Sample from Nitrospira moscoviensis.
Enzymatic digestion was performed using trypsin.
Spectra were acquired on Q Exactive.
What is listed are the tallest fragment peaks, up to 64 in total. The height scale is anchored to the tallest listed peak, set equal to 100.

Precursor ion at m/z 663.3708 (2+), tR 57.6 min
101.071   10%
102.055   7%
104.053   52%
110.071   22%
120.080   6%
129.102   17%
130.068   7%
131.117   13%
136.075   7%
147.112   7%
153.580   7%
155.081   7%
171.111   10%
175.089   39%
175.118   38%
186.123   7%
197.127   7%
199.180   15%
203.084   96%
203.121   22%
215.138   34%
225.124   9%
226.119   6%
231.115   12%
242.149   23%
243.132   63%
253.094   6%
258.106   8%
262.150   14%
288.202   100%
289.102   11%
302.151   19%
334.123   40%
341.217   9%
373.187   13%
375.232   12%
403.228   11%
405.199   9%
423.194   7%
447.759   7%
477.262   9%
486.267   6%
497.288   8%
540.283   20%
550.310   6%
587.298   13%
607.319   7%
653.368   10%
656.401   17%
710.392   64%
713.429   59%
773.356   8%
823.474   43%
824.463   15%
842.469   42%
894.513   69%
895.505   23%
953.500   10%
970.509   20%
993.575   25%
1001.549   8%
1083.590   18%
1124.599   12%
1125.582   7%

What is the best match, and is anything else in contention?
IELQEGPALISR, secure

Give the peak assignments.
b2: 243.132
y7: 713.429
y8: 842.469
y1: 175.118
a2: 215.138
y6: 656.401
y8-H2O: 824.463
y2: 262.150
y3: 375.232
Imm-Q: 101.071
y9-NH3: 953.500
b2-H2O: 225.124
Imm-E: 102.055
GPA internal: 226.119
Likely also present: MAMVALGIHDIR, 2+, precursor 663.85. Ions: b2 203.084, y2 288.202, b3 334.123, y3 403.228, y4 540.283, y5 653.368, y6 710.392, y7 823.474, y8 894.513, y9 993.575